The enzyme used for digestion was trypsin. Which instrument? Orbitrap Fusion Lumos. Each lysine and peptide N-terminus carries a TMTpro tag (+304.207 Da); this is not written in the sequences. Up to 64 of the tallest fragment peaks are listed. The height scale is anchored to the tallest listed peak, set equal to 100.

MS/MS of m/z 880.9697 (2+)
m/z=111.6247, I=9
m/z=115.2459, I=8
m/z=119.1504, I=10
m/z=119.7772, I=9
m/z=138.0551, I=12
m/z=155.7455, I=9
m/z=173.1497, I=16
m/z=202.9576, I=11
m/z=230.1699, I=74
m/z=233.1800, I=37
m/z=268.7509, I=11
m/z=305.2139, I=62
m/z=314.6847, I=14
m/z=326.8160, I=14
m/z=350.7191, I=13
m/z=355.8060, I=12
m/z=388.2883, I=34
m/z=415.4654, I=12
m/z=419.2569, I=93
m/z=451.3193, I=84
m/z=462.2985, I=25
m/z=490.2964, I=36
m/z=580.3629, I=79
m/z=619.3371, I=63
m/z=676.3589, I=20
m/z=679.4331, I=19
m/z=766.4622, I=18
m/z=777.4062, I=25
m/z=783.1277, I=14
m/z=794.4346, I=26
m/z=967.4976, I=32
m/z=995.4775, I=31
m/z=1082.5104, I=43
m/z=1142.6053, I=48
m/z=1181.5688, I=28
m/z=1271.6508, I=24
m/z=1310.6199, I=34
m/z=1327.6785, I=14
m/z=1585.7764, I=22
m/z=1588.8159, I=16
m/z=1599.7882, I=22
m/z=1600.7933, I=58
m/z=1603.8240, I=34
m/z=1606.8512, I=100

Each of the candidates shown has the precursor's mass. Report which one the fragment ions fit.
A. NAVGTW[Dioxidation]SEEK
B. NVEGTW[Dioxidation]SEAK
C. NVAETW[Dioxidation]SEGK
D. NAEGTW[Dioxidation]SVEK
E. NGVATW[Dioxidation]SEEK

It is D, NAEGTW[Dioxidation]SVEK. b and y ions that find a matching peak: 7 for A, 3 for B, 3 for C, 15 for D and 5 for E.

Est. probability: 90%
Fragment matches: 451.3193 y1, 580.3629 y2, 679.4331 y3, 766.4622 y4, 1142.6053 y7, 1271.6508 y8, 419.2569 b1, 490.2964 b2, 619.3371 b3, 676.3589 b4, 777.4062 b5, 995.4775 b6, 1082.5104 b7, 1181.5688 b8, 1310.6199 b9, 967.4976 y5-17, 462.2985 a2, 305.2139 cleaved tag